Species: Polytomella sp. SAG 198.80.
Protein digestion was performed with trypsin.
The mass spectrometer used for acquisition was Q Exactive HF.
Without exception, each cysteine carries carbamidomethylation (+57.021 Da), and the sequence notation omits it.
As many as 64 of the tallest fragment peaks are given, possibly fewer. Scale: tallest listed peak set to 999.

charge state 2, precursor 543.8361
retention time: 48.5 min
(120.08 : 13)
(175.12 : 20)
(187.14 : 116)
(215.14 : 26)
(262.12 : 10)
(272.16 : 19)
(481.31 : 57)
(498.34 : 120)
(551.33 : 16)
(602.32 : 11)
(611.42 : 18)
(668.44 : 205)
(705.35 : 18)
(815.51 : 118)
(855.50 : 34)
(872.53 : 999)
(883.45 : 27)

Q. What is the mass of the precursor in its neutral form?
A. The m/z less the proton mass (1.00728), all multiplied by 2, is 1085.658 Da.

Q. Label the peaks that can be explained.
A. 175.12 = y1; 498.34 = y4; 611.42 = y5; 668.44 = y6; 815.51 = y7; 872.53 = y8; 215.14 = b2; 272.16 = b3; 481.31 = y4-NH3; 855.50 = y8-NH3; 187.14 = a2; 262.12 = internal-GFG; 120.08 = immonium F

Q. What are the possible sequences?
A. TLGFGLPIIR, 0.99

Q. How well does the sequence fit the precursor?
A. The calculated m/z comes out at 543.8371, for an error of -1.9 ppm.